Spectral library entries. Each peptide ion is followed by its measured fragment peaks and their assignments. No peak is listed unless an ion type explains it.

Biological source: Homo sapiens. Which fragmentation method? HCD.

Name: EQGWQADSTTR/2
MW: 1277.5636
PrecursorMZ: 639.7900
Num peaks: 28
159.092 37 W immonium
175.119 9 y1
216.114 17 int GW-CO
240.098 34 b2-H2O
241.082 9 b2-NH3
244.109 27 int GW
258.109 15 b2
276.167 6 y2
297.120 22 b3-H2O
315.127 9 b3
372.167 8 int QGW
377.215 8 y3
380.683 6 y7-H2O++
464.247 54 y4
483.198 26 b4-H2O
501.215 3 b4
566.265 5 y10-H2O++
579.274 43 y5
611.258 4 b5-H2O
632.300 4 y6-H2O
650.311 100 y6
682.294 4 b6-H2O
760.360 14 y7-H2O
761.343 32 y7-NH3
778.369 98 y7
964.450 17 y8
1004.444 4 y9-NH3
1021.471 77 y9
Probability correct: 99%

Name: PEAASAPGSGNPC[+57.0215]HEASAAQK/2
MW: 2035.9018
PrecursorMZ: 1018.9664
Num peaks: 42
129.103 13 y1-H2O
130.087 5 y1-NH3
147.114 8 y1
169.098 7 int AP
199.108 23 a2
201.089 7 int EA
212.105 8 int NP
227.104 68 b2
257.163 7 y2-H2O
258.147 18 y2-NH3
275.173 9 y2
298.142 100 b3
341.184 12 a4
346.211 19 y3
369.180 47 b4
413.181 12 int PGSGN
417.248 14 y4
438.201 76 b5-H2O
456.210 26 b5
499.252 18 a6
504.284 16 y5
509.238 57 b6-H2O
527.250 42 b6
575.321 14 y6
704.357 13 y7
755.841 39 y15++
756.344 56 y15++ M+1
791.364 11 y16++
791.859 12 y16++ M+1
841.419 7 y8
870.399 4 y18++
905.918 10 y19++
906.414 15 y19++ M+1
939.417 14 b11
945.912 8 b20++
1009.965 13 p-H2O++
1010.454 27 p-NH3++
1098.507 36 y10
1269.567 11 y12
1493.640 9 y15-NH3
1494.656 9 y15-NH3 M+1
1510.678 96 y15
Probability correct: 99%

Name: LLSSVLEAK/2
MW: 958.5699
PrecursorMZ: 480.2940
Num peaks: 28
129.103 5 y1-H2O
130.087 2 y1-NH3
147.113 4 y1
199.181 74 a2
200.140 2 y2-H2O
201.124 2 y2-NH3
218.151 13 y2
227.176 21 b2
243.135 4 int LE
256.130 7 int SSV-H2O
274.141 6 int SSV
300.193 1 int SVL
314.172 3 int LEA
314.208 2 b3
329.183 7 y3-H2O
342.204 2 int VLE
347.193 8 y3
387.225 5 int LSSV
414.745 2 y8-H2O++
460.278 13 y4
471.288 2 p-H2O++
559.347 6 y5
646.380 12 y6
715.401 4 y7-H2O
716.383 2 y7-NH3
733.411 100 y7
828.485 4 y8-H2O
846.494 14 y8
Probability correct: 99%

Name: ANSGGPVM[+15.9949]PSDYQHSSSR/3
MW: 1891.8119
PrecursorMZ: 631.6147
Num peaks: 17
110.073 9 H immonium
136.077 10 Y immonium
169.062 9 b2-NH3
186.089 37 b2
344.167 16 int PVM[+15.9949]
436.218 16 y4
533.736 8 y9++
573.275 39 y5
582.263 100 y10++
623.780 30 y11-CH4SO++
655.781 41 y11++
753.844 29 y13++
782.347 10 y14++
854.378 24 y16++
864.397 11 y7
1066.473 13 y9
1163.521 91 y10
Probability correct: 99%

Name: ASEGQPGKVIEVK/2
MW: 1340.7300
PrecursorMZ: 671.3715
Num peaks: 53
101.071 3 Q immonium
102.055 9 E immonium
129.102 10 y1-H2O
130.086 7 y1-NH3
131.082 6 a2
141.065 6 b2-H2O
147.113 21 y1
159.077 14 b2
186.087 8 int GQ
199.071 2 int SE-H2O
217.082 5 int SE
246.181 25 y2
270.108 16 b3-H2O
274.103 4 int SEG
283.177 13 int PGK
288.119 8 b3
297.120 8 int EGQ-H2O
315.130 5 int EGQ
327.129 4 b4-H2O
345.140 9 b4
357.213 4 y3-H2O
375.226 6 y3
382.244 6 int PGKV
402.163 5 int SEGQ
435.275 9 y8++
455.190 3 b5-H2O
473.199 11 b5
488.306 10 y4
490.794 6 y9-NH3++
495.328 8 int PGKVI
527.817 4 y10++
583.330 2 y11-H2O++
583.826 2 y11-NH3++
587.377 7 y5
592.341 10 y11++
624.371 19 int PGKVIE
627.340 3 y12-NH3++
635.854 11 y12++
662.367 3 p-H2O++
662.865 4 p-NH3++
715.472 3 y6
755.369 2 b8
772.488 7 y7
851.531 3 y8-H2O
854.437 7 b9
869.544 100 y8
967.523 4 b10
980.590 3 y9-NH3
1037.605 3 y10-NH3
1054.627 11 y10
1096.560 12 b11
1183.664 4 y11
1195.642 3 b12
Probability correct: 99%

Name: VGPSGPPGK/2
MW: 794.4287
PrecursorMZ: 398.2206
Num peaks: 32
127.086 30 int GP-CO
129.102 22 a2
130.086 5 y1-NH3
147.112 8 y1
155.081 20 int GP
157.097 27 b2
167.081 3 int PS-H2O
185.092 7 int PS
187.107 2 y2-NH3
204.134 11 y2
224.102 11 int GPS-H2O
242.113 11 int GPS
252.134 4 int GPP
262.644 7 y6-H2O++
299.134 4 int GPSG
301.186 24 y3
309.155 2 int GPPG
311.170 6 y7-H2O++
320.176 77 y7++
339.165 7 int PSGP
339.682 5 y8-H2O++
341.182 2 b4
348.687 10 y8++
380.229 6 y4-H2O
436.217 5 int PSGPP
455.260 52 y5
493.239 4 int PSGPPG
524.281 7 y6-H2O
542.291 100 y6
639.344 28 y7
678.356 5 y8-H2O
696.365 71 y8
Probability correct: 99%